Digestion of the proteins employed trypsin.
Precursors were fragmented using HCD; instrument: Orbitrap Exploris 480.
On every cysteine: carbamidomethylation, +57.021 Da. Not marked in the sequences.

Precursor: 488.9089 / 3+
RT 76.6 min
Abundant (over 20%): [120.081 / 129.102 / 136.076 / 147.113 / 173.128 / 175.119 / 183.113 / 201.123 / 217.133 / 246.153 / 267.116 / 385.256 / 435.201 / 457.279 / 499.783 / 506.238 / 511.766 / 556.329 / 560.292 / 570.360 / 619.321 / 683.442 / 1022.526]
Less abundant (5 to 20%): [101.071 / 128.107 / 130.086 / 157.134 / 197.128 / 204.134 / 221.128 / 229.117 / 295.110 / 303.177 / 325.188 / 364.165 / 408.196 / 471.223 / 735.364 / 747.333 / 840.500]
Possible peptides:
- EVFEQNVLAAGCK (99%)
Elemental formula: C63H101N17O21S | Theoretical neutral mass: 1463.7079 Da | Bond coverage: 7 of 12 | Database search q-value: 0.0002
Annotation: 120.081 immonium F, 506.238 y5+, 619.321 y6+, 201.123 a2+, 129.102 y1-H2O+, 147.113 y1+, 435.201 y4+, 229.117 b2+, 364.165 y3+, 130.086 y1-NH3+, 747.333 b6+, 101.071 immonium Q